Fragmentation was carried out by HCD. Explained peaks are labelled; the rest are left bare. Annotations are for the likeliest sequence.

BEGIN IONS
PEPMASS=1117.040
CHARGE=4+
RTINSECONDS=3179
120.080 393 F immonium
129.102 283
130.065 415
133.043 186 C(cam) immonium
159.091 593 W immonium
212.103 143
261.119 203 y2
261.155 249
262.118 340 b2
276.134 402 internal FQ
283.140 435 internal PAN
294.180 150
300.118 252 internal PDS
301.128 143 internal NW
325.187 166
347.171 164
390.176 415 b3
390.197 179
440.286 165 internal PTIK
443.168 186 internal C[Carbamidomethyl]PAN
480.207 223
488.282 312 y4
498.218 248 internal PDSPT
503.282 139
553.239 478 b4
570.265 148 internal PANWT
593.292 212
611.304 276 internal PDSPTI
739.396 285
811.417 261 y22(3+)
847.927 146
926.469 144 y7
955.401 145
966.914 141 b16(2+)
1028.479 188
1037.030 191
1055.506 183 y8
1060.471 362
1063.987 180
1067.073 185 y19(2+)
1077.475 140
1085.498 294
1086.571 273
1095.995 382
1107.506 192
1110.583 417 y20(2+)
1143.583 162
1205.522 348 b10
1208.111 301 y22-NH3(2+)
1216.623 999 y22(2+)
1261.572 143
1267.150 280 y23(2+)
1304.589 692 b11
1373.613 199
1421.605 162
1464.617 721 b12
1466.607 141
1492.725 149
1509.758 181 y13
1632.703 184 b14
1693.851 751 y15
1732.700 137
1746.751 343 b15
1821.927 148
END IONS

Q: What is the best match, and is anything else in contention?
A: [Carbamyl]-AFQYVETHGEVC[Carbamidomethyl]PANWTPDSPTIKPSPAASKEYFQKVNQ
Chance of being right: 99%
Alternatives: none